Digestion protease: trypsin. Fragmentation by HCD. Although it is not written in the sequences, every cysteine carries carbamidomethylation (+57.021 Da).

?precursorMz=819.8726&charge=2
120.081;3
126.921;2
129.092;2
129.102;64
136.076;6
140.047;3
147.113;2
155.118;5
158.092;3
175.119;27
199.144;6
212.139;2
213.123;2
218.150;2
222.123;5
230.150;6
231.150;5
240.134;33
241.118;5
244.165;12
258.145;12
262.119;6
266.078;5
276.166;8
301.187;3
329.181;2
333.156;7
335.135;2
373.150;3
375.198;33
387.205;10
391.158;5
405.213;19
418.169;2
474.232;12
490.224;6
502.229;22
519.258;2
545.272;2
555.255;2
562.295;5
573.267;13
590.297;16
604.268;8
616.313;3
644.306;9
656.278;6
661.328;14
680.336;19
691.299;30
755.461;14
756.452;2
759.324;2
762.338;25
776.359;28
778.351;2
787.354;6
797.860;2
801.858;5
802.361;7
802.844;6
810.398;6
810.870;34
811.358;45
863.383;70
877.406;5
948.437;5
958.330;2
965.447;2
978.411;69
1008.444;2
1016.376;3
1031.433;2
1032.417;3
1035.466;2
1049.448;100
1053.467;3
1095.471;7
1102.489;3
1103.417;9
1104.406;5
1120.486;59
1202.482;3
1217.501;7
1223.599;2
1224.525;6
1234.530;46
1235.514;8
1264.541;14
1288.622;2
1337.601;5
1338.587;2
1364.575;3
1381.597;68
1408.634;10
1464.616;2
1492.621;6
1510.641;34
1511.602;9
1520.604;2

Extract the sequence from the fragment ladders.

The precursor is at m/z 819.8726, its charge is 2+, and its neutral mass is 1637.731 Da.

y series, C-terminal end first, starting from the mass of water plus a proton (19.018):
y1 175.119: +156.101 = R
y3 375.198: +200.079 = maybe A + E; order not shown
y4 490.224: +115.026 = D
y5 604.268: +114.044 = N
y6 691.299: +87.031 = S
y7 762.338: +71.039 = A
y8 863.383: +101.045 = T
y9 978.411: +115.028 = D
y10 1049.448: +71.037 = A
y11 1120.486: +71.038 = A
y12 1234.530: +114.044 = N
y13 1381.597: +147.067 = F
y14 1510.641: +129.044 = E
Taking the last y ion from MH+ leaves 128.10 = K

b ions read from the N-terminal end; the starting point is a proton (1.007):
b2 258.145: +257.138 = maybe E + K, or R + T; order not shown
b3 405.213: +147.068 = F
b4 519.258: +114.045 = N
b5 590.297: +71.039 = A
b6 661.328: +71.031 = A
b7 776.359: +115.031 = D
b8 877.406: +101.047 = T
b9 948.437: +71.031 = A
b10 1035.466: +87.029 = S
b12 1264.541: +229.075 = maybe D + N; order not shown
b14 1464.616: +200.075 = maybe A + E; order not shown
Step from the last b ion to MH+ less water: 156.11 = R

Result: KEFNAADTASND[gap 200.075]R, incomplete where a mass is shown.

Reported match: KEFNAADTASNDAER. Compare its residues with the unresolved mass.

200.075 = AE (calculated 200.080)
The whole peptide comes to 1637.728 Da, against 1637.731 measured.

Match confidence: 99%
Assignments:
| m/z | ion |
|---|---|
| 1049.448 | y10 |
| 863.383 | y8 |
| 978.411 | y9 |
| 1381.597 | y13 |
| 1120.486 | y11 |
| 1234.530 | y12 |
| 811.358 | prec-NH3^2 |
| 810.870 | prec-H2O^2 |
| 1510.641 | y14 |
| 240.134 | b2-H2O |
| 375.198 | y3 |
| 691.299 | y6 |
| 776.359 | b7 |
| 175.119 | y1 |
| 762.338 | y7 |
| 502.229 | b4-NH3 |
| 405.213 | b3 |
| 590.297 | b5 |
| 661.328 | b6 |
| 1264.541 | b12 |
| 573.267 | b5-NH3 |
| 258.145 | b2 |
| 387.205 | b3-H2O |
| 644.306 | b6-NH3 |
| 604.268 | y5 |
| 333.156 | int(FNA) |
| 1217.501 | y12-NH3 |
| 490.224 | y4 |
| 230.150 | a2 |
| 1492.621 | y14-H2O |
| 262.119 | int(FN) |
| 948.437 | b9 |
| 877.406 | b8 |
| 562.295 | a5 |
| 391.158 | int(EFN) |
| 241.118 | b2-NH3 |
| 373.150 | int(EFN-H2O) |
| 1364.575 | y13-NH3 |
| 158.092 | y1-NH3 |
| 1032.417 | y10-NH3 |
| 120.081 | F immonium |
| 519.258 | b4 |
| 1031.433 | y10-H2O |
| 1035.466 | b10 |
| 759.324 | b7-NH3 |
| 1464.616 | b14 |